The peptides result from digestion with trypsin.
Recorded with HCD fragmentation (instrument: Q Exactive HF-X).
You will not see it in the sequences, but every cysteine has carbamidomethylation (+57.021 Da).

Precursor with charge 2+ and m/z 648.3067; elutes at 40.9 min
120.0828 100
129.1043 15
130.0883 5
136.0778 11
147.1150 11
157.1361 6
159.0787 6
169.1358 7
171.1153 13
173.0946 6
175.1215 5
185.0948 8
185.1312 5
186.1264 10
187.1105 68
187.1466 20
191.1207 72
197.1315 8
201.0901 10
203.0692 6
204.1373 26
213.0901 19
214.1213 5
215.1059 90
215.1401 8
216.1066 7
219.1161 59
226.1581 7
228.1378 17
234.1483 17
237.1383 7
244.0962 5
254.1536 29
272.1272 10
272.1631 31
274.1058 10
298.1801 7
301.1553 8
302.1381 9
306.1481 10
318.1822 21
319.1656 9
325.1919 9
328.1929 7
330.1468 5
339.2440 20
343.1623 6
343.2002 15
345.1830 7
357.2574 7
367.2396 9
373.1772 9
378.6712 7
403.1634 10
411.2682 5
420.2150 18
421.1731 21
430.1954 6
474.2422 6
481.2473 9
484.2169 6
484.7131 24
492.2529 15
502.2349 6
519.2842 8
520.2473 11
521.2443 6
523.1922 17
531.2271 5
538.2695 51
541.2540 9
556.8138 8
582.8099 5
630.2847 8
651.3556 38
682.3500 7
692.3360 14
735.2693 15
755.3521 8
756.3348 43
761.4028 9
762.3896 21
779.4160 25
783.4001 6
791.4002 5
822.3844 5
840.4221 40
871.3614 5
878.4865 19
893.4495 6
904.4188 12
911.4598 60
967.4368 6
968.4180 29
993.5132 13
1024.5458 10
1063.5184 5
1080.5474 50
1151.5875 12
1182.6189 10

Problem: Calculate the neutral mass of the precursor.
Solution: 1294.599 Da, from (m/z − 1.00728) × 2.

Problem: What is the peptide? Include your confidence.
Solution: DVLPDPM(+15.99)YN(+0.98)SK, probability 0.95

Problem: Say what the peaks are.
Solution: y1-H2O = 129.1043, y1-NH3 = 130.0883, imm(Y) = 136.0778, y1 = 147.1150, a2 = 187.1105, b2 = 215.1059, b2 13C = 216.1066, y2 = 234.1483, b3 = 328.1929, y5 2+ = 330.1468, y6 2+ = 378.6712, y8 2+ = 484.7131, y9 2+ = 541.2540, y6-CH4SO = 692.3360, y6 = 756.3348, y7 = 871.3614, y8-CH4SO = 904.4188, y8 = 968.4180